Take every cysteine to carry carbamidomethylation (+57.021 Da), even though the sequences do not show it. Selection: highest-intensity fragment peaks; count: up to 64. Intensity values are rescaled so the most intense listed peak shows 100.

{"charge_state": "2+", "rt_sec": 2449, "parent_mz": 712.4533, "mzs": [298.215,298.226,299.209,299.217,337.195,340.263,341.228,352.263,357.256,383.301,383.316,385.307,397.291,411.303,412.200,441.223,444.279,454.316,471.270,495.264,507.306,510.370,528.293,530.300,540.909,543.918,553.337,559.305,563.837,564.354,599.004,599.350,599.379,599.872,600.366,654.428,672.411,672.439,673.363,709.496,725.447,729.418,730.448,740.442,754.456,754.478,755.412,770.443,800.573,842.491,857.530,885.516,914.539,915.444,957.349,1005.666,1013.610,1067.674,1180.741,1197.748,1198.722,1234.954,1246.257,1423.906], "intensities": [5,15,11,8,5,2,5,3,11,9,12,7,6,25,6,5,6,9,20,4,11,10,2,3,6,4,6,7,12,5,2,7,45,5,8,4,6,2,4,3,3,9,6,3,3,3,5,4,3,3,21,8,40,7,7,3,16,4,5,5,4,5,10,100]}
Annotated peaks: {"y3": 357.256, "y4": 444.279, "y6": 672.411, "y7": 729.418, "y8": 857.530, "y9": 914.539, "y10": 1013.610, "y10++": 507.306, "y11++": 563.837, "y12": 1197.748, "y12++": 599.379, "b3": 298.215, "b4": 411.303, "b5": 510.370, "b11": 1067.674, "prec": 1423.906}
Candidates:
#1 LIALVGKGEVSPLK [fairly high, 90%]
Modified residues: none | Chemical formula: C66H118N16O18 | Intensity explained: 54% | Backbone bonds with an ion: 9 of 13 | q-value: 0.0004 | Neutral mass: 1422.892 Da | Order not shown by the fragments: E9-V10, P12-K14

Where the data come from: Sample origin: Arabidopsis thaliana. Conditions of this sample: material: seedlings; time: 10 days; extract: anti-GFP immunoprecipitation. Proteolytic enzyme: trypsin. MS/MS on timsTOF Pro, fragmentation by CID.